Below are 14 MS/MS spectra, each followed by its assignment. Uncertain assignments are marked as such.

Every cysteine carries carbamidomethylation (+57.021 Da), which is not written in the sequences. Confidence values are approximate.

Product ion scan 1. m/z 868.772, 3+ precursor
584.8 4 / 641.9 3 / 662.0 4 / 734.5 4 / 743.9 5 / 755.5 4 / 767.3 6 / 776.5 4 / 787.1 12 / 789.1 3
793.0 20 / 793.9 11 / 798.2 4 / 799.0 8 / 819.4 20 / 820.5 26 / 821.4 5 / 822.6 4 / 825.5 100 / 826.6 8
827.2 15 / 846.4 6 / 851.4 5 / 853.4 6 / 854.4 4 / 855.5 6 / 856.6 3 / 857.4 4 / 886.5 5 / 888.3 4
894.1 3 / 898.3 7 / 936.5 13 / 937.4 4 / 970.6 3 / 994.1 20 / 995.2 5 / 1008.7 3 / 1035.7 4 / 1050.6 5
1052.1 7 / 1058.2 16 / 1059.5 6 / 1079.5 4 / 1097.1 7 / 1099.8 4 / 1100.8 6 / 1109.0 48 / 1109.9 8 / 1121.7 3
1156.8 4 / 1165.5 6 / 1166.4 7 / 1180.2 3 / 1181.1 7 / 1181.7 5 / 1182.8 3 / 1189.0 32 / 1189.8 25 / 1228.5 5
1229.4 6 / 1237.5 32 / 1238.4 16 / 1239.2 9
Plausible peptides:
  MPCTEDYLSLILNRLCVLHEK | 99%
Elemental formula: C113H186N30O34S3 | Share of listed intensity explained: 45% | Bonds covered: 7 of 20 | Protein: Albumin (ALB, P02769) | Location: 469-489
Peak identities: y20+++ (825.5), y18++ (1109.0), y19++ (1189.0), y20++ (1237.5), b20+++ (820.5), y19+++ (793.0), y17++ (1058.2), y15++ (936.5), y7 (898.3)

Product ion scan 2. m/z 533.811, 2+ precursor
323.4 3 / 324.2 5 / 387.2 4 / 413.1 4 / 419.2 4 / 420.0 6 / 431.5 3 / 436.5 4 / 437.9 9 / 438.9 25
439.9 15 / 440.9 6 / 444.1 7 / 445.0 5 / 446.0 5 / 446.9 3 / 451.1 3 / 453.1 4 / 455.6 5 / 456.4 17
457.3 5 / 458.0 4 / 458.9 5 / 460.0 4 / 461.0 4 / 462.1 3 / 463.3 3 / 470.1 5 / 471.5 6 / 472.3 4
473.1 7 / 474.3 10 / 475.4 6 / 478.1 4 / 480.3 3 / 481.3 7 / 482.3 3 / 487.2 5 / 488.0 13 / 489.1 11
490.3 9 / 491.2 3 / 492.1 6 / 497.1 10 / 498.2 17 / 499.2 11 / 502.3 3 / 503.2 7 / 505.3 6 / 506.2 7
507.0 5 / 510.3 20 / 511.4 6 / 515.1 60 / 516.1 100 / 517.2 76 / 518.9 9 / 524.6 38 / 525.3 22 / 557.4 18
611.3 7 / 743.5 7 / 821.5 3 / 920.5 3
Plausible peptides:
  (pyro)-QLVDATPIVK | 99%
Elemental formula: C49H83N11O15 | Share of listed intensity explained: 18% | Bonds covered: 5 of 9 | Protein: O-acetyltransferase OatA (oatA, Q99R71) | Location: 478-487
Peak identities: parent-H2O++ (524.6), b5 (510.3), y5 (557.4), y4 (456.4), y7 (743.5), b6 (611.3), b5 isotope (511.4), b3 (324.2), y4 isotope (457.3), b9 (920.5), b8 (821.5)

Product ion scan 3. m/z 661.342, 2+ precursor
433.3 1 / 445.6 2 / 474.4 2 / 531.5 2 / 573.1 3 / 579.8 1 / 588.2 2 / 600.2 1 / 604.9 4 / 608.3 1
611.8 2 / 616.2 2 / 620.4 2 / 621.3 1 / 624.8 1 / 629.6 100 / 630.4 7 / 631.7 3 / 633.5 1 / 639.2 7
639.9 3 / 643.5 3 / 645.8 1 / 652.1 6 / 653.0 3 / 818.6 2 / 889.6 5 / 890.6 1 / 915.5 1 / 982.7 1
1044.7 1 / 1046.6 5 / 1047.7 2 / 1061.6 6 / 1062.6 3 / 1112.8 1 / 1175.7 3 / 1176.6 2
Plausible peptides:
  IM(ox)GDASTRVVEK | 99%
Elemental formula: C54H96N16O20S | Share of listed intensity explained: 22% | Bonds covered: 7 of 11 | Protein: Beta-ketoacyl-[acyl-carrier-protein] synthase III (fabH, P68795) | Location: 213-224
Peak identities: y5 (630.4), y10 (1061.6), y8 (889.6), b10 (1046.6), y11++ (604.9), y10 isotope (1062.6), b11 (1175.7), y10++ (531.5), y4 (474.4), b10 isotope (1047.7), b11 isotope (1176.6), y8 isotope (890.6)

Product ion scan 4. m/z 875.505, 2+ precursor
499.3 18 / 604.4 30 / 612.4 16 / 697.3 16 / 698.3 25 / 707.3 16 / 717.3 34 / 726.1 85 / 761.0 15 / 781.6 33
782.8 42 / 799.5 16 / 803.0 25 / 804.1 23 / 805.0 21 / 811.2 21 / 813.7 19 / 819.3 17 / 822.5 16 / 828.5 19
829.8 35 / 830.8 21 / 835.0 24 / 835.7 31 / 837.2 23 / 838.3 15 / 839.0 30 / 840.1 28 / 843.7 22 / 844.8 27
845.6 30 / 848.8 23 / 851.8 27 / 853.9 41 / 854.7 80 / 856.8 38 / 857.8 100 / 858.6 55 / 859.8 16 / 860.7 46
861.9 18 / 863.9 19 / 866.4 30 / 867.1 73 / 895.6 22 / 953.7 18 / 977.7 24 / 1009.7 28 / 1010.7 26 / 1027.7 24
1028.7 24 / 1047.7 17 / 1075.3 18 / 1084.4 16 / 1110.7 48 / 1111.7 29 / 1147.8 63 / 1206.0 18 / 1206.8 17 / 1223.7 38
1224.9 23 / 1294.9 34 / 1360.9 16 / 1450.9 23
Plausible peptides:
  WLGGLLTNYKTISKR | 75%
  WLGGILTNYKTISKR | 20%
I/L variants: identical fragment masses.
Peak identities for the leading candidate: y13++ (726.1), y9 (1110.7), y14++ (782.8), y10 (1223.7), y5 (604.4), parent-H2O++ (866.4), y9 isotope (1111.7), y8 (1009.7), y10 isotope (1224.9), y13 (1450.9), y7 (895.6), a5 (499.3), b12 (1360.9), a6 or y10++ (612.4)

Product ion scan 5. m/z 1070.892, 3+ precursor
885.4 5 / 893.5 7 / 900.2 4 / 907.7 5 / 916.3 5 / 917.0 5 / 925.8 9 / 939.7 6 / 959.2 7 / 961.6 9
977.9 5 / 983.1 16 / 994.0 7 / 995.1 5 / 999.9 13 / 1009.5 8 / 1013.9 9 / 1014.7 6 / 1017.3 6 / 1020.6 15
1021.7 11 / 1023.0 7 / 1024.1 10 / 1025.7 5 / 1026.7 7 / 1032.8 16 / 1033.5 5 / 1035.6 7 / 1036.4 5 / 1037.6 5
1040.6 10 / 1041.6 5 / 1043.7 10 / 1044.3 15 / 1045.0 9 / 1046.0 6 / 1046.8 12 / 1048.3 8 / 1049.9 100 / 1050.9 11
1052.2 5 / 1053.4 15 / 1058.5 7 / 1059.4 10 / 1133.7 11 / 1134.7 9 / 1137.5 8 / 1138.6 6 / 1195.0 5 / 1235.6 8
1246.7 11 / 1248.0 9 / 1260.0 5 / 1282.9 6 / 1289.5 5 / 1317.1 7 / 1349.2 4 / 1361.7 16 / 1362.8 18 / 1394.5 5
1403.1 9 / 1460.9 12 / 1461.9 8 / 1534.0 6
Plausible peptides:
  DVDNAYM(ox)IKVELQSKVDLLNQEIEFLK | 90%
Elemental formula: C143H232N34O47S | Share of listed intensity explained: 24% | Bonds covered: 7 of 26 | Protein: Keratin, type II cytoskeletal 2 epidermal (KRT2, P35908) | Location: 288-314
Peak identities: y26+++ (1032.8), b17++ (983.1), y11 (1361.7), y8 (1020.6), y12 (1460.9), y8 isotope (1021.7), y9 (1133.7), y10 (1246.7), b16++ (925.8), y9 isotope (1134.7), y12 isotope (1461.9), y19++ or a10 (1137.5), y16++ (959.2)

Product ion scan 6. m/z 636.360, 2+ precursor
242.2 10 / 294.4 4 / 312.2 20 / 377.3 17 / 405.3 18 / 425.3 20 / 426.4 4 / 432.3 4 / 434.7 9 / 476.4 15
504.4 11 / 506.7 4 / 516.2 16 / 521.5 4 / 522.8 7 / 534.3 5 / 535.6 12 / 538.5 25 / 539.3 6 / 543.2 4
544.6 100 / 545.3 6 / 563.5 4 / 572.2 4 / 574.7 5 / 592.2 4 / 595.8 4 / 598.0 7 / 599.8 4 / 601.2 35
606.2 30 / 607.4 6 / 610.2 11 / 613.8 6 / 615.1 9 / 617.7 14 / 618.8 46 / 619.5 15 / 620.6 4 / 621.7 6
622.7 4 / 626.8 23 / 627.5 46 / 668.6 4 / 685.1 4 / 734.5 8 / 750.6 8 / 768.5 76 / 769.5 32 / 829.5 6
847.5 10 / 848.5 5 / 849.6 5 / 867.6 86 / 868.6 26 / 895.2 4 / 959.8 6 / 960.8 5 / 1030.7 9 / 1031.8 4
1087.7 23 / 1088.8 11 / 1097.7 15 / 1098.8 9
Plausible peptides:
  ALGYVETLLHR | 99%
Elemental formula: C58H94N16O16 | Share of listed intensity explained: 69% | Bonds covered: 9 of 10
Peak identities: y9++ (544.6), y7 (867.6), y6 (768.5), parent-H2O++ (627.5), y10++ (601.2), y6 isotope (769.5), y7 isotope (868.6), y4 (538.5), y9 (1087.7), y3 (425.3), y2 (312.2), b4 (405.3), a4 (377.3), a5 (476.4), b10 (1097.7), y9-H2O++ (535.6), b5 (504.4), y9 isotope (1088.8), b3 (242.2), b8 (847.5), y8 (1030.7), b10 isotope (1098.8), y7++ (434.7), b7 (734.5), b8-H2O (829.5), y4 isotope (539.3), b8 isotope (848.5), y3 isotope (426.4), y8 isotope (1031.8)

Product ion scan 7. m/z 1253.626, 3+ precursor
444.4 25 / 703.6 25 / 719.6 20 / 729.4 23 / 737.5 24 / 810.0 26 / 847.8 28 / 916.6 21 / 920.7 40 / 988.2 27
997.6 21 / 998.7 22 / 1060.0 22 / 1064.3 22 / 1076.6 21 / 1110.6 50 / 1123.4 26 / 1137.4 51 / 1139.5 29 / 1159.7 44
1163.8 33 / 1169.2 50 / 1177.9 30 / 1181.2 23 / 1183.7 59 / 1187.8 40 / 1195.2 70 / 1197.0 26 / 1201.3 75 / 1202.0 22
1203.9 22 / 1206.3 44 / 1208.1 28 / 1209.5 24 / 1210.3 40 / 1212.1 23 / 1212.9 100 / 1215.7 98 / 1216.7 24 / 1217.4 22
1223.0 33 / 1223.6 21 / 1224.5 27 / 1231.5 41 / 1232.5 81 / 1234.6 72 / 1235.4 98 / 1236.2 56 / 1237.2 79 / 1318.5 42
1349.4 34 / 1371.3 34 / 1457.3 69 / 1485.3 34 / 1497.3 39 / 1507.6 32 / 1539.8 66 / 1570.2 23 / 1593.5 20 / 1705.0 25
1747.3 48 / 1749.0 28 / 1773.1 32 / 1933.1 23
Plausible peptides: no peptide assigned

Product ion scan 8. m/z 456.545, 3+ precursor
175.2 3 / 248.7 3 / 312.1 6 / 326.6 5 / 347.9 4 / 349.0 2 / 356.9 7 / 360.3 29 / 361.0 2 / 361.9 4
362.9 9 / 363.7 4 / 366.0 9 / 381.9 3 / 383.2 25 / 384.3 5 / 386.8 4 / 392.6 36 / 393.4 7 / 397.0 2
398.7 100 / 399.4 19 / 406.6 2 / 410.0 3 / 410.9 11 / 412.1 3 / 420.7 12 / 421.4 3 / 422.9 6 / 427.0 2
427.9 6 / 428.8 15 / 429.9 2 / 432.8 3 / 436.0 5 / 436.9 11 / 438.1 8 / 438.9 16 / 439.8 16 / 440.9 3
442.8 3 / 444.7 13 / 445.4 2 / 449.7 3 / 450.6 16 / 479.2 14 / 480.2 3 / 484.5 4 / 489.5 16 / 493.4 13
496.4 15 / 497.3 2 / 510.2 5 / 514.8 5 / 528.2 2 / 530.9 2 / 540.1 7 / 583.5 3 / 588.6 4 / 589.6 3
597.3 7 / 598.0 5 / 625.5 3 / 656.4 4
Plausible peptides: unknown

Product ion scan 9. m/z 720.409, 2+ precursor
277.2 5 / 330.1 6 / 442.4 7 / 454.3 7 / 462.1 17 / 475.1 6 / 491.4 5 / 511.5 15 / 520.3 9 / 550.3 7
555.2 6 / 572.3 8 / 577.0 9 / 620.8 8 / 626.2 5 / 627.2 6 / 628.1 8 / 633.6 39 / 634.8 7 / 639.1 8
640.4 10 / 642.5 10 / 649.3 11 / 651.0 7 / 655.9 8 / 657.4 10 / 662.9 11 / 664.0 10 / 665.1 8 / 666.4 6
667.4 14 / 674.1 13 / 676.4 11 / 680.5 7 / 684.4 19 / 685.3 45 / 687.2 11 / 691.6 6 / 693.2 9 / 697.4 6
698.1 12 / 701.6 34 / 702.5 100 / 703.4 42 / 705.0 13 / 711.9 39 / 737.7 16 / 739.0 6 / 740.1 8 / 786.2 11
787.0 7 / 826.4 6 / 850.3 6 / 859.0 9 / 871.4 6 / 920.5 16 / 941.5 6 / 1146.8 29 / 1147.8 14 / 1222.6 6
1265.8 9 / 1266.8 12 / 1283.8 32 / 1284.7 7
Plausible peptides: unknown

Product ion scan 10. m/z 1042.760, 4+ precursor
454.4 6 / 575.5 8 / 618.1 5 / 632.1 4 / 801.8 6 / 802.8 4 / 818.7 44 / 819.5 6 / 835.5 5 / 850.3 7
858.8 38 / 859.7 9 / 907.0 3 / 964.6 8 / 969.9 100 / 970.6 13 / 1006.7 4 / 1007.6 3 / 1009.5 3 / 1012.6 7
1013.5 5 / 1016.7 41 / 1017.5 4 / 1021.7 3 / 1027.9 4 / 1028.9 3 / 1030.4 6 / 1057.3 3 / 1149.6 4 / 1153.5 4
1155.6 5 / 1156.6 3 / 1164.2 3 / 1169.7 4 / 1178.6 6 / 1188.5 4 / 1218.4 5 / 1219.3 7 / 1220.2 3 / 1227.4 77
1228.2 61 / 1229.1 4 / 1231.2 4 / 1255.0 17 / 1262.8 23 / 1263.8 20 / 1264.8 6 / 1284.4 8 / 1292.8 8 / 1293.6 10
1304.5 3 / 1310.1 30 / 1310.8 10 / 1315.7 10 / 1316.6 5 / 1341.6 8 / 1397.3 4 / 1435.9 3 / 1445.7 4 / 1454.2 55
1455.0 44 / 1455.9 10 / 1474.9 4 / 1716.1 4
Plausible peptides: not identified

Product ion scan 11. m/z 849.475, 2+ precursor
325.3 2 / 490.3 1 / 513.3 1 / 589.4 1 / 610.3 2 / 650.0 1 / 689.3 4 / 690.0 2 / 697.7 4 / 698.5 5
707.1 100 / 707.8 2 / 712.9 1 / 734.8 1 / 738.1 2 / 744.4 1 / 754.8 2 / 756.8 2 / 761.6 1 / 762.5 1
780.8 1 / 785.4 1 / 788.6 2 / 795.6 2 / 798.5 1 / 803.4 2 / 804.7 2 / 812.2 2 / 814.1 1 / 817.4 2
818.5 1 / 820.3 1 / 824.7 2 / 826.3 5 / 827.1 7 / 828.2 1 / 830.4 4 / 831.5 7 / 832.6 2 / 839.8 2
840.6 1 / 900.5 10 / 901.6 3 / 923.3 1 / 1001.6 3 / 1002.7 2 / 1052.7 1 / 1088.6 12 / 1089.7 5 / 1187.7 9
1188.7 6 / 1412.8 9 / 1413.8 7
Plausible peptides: no reliable match

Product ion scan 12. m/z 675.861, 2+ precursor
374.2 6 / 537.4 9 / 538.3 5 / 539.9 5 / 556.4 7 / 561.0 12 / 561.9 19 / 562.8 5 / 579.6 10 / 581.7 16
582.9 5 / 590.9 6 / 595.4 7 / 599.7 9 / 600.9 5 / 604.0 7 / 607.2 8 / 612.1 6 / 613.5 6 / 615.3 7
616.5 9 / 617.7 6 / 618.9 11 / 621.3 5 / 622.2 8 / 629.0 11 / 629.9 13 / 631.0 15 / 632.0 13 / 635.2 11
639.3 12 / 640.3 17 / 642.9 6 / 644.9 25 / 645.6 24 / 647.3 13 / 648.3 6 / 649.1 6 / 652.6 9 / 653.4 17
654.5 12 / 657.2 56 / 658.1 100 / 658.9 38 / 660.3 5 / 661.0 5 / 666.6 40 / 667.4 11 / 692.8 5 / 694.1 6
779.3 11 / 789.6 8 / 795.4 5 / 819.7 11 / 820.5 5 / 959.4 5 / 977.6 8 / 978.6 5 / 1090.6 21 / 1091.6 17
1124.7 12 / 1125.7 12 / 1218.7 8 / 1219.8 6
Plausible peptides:
  LISELEEYIKN | 98%
Elemental formula: C61H99N13O21 | Share of listed intensity explained: 17% | Bonds covered: 7 of 10 | Protein: HTH-type transcriptional regulator SarR (sarR, Q7A2M3) | Location: 105-115
Peak identities: y5 (666.6), b9 (1090.6), b9 isotope (1091.6), y9 (1124.7), y4 (537.4), b10 (1218.7), b8 (977.6), b5 (556.4), y3 (374.2), y6 (795.4), b8 isotope (978.6)

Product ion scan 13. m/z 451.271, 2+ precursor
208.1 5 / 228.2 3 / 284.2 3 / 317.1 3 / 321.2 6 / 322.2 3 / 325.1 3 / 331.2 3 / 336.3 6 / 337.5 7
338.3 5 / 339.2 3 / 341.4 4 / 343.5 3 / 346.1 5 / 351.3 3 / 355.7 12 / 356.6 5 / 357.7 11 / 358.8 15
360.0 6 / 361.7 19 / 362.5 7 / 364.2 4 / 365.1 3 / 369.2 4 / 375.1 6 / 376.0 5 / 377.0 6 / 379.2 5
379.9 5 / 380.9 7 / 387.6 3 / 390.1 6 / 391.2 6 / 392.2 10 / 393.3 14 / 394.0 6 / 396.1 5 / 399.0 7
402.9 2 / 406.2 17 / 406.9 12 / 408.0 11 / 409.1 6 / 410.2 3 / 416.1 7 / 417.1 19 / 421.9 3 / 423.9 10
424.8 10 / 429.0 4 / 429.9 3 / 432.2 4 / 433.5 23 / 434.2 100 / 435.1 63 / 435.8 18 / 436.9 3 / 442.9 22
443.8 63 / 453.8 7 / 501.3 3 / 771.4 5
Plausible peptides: unassigned

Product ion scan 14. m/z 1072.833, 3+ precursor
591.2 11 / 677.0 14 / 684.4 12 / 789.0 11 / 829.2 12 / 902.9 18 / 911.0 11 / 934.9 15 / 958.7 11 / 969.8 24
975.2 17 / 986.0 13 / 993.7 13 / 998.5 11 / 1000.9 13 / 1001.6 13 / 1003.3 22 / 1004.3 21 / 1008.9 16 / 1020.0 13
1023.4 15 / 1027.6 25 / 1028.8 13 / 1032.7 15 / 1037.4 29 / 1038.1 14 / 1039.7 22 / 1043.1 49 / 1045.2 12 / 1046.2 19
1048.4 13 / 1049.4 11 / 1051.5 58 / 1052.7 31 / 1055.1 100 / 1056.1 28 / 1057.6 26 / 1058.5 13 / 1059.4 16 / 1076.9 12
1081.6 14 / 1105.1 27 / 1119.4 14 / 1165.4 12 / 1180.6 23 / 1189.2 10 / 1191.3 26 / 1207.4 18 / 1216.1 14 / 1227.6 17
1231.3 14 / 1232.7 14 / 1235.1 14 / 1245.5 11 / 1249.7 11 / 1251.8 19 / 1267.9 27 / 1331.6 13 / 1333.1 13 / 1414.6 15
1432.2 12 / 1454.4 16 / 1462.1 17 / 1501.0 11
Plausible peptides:
  (pyro)-QLAFIKYEQQAAGELEYAVDFSDM(ox)DHAK | 85%
  other | 15%
Elemental formula: C144H210N34O48S | Share of listed intensity explained: 7% | Bonds covered: 5 of 27
Peak identities: y10 (1180.6), y12 (1414.6), b10 (1232.7), y9 (1081.6), b6 (684.4)

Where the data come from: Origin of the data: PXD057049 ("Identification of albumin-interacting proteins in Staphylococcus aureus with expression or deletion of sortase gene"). In terms of species, the sample is from Staphylococcus aureus. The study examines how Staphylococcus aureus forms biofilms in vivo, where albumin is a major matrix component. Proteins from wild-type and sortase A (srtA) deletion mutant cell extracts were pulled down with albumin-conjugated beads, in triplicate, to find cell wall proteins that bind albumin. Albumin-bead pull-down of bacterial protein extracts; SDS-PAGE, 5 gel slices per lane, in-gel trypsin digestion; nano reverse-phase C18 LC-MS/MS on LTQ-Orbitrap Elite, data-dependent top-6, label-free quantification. Digestion was done with trypsin. Data were collected with CID fragmentation on LTQ Orbitrap Elite. Fragment m/z values are accurate only to about 0.5.